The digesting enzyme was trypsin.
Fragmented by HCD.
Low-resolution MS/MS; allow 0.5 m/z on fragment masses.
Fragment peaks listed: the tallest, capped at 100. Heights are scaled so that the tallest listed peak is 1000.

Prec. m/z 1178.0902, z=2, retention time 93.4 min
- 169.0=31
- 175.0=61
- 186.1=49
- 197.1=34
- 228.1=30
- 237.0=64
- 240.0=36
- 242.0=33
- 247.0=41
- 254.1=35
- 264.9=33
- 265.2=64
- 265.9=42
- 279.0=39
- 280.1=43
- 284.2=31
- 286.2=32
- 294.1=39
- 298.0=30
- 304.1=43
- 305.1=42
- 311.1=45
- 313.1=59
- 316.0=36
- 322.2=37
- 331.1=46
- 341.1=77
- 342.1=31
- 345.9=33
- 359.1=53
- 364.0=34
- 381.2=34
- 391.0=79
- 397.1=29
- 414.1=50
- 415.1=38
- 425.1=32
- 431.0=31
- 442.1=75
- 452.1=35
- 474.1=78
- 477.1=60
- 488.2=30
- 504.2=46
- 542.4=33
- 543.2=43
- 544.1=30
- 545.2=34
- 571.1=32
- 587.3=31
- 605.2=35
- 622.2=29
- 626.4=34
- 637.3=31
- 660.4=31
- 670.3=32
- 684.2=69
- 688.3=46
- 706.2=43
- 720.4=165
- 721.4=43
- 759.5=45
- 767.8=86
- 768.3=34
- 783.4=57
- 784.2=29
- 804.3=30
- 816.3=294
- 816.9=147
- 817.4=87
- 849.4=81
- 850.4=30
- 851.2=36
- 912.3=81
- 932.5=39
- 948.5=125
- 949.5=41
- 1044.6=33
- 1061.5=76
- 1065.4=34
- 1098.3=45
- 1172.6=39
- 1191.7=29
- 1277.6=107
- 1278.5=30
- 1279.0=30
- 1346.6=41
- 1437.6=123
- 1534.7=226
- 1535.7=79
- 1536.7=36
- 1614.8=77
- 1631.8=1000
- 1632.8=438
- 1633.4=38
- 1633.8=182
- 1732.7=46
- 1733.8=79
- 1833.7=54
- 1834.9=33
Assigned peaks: y_1 175.0, a_2 237.0, b_2-H2O 247.0, a_3 294.1, a_4 381.2, b_4-H2O 391.0, b_5-H2O 504.2, b_6-H2O 605.2, b_7-H2O 706.2, y_5 720.4, y_5 isotope 721.4, y_12(2+) 767.8, y_13(2+) 816.3, y_6 849.4, y_6 isotope 850.4, y_7 948.5, y_7 isotope 949.5, y_8-NH3 1044.6, y_8 1061.5, y_9-H2O 1172.6, y_10 1277.6, y_10 isotope 1278.5, y_11 1437.6, y_12 1534.7, y_12 isotope 1535.7, y_13-NH3 1614.8, y_13 1631.8, y_13 isotope 1632.8
Candidate peptides:
1. YTGSLTTPPC[+57.0215]SEIVEWIVFR - 0.99
Theoretical neutral mass: 2354.1617 Da; Matched intensity: 52%; Bonds covered: 9 of 19; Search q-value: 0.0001; Observed mass: 2354.166 Da; Order not fixed by the main ion series: Y1-T7, S11-E12, W16-F19